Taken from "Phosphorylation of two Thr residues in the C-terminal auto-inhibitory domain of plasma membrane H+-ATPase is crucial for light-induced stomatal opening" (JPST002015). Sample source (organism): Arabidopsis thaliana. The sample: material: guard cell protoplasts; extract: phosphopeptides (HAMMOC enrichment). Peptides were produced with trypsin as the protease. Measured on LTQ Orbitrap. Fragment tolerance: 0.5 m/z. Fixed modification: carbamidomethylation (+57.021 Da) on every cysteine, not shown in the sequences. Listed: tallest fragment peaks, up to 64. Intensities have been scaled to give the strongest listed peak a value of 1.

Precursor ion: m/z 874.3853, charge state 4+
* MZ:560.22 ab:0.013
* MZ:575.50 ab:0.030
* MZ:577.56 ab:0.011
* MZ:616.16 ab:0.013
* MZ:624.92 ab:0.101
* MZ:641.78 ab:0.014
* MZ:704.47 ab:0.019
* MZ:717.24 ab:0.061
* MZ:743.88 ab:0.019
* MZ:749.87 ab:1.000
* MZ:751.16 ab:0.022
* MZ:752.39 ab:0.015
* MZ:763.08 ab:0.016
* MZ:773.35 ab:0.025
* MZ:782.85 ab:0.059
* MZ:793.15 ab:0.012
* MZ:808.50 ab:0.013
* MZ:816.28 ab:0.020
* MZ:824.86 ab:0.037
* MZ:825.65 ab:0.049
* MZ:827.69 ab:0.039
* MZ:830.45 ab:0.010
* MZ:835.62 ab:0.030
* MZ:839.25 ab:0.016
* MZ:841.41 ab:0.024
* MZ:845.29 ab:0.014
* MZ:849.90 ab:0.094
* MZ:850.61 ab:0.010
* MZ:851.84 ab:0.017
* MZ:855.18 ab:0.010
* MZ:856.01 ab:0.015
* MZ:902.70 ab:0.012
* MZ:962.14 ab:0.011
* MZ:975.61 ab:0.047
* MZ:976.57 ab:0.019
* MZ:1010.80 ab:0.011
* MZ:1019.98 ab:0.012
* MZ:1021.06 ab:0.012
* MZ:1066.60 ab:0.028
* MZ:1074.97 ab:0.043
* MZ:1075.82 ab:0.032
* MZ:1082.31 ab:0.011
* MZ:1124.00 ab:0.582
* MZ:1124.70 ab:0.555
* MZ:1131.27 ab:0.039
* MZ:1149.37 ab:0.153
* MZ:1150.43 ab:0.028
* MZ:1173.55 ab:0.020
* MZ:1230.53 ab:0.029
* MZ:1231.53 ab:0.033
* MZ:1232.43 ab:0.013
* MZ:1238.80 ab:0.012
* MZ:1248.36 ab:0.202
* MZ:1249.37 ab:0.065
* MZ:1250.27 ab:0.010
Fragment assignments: 624.92 [b12++], 749.87 [y19+++], 782.85 [y20+++], 827.69 [y14++], 849.90 [precursor-H3PO4++++], 975.61 [y16++], 1066.60 [y18-H2O++], 1074.97 [y19-H3PO4++], 1124.00 [y19++], 1149.37 [b11], 1150.43 [b11 13C], 1230.53 [b12-H2O], 1231.53 [b12-NH3], 1232.43 [b12-NH3 13C], 1248.36 [b12], 1249.37 [b12 13C]
Peptide call: TGGNTETETEEVPEAS[Phospho]EEEIEAPVQEEKPQK
Confidence: good, 90%
PTMs: phosphorylation on S16
Formula: C141H225N36O65P
Calculated mass: 3493.5145 Da
Precursor mass error: -0.7 ppm
Intensity explained: 66%
Backbone bonds with an ion: 4 of 30
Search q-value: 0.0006
Precursor neutral mass: 3493.512 Da
Residues whose order the peaks leave open: T1-E11, P13-A15, S16-E17, E18-K31